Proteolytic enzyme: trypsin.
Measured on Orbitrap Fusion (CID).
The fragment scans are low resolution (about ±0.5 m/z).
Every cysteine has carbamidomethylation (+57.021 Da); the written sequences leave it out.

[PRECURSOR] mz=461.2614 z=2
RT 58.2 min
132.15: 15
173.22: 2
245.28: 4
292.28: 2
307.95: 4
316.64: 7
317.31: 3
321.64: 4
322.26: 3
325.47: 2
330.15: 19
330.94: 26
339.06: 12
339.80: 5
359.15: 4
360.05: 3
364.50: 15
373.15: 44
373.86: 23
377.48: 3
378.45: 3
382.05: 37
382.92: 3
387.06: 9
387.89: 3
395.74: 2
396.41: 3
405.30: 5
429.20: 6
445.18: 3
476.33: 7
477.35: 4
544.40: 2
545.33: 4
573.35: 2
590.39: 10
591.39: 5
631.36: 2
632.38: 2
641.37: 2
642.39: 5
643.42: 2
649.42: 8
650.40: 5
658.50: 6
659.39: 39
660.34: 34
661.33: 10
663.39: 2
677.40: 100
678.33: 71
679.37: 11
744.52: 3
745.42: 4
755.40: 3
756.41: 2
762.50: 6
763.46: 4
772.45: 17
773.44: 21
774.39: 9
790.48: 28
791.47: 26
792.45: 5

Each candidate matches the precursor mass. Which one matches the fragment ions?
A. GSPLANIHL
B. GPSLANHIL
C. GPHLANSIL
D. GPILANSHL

C, i.e. GPHLANSIL.

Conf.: secure, 99%
Assignments:
- 132.15: y1
- 245.28: y2
- 292.28: b3
- 405.30: b4
- 476.33: b5
- 590.39: b6
- 677.40: b7
- 790.48: b8
- 573.35: b6-NH3
- 659.39: b7-H2O
- 772.45: b8-H2O
- 773.44: b8-NH3
- 649.42: a7
- 762.50: a8
- 774.39: b8-NH3 isotope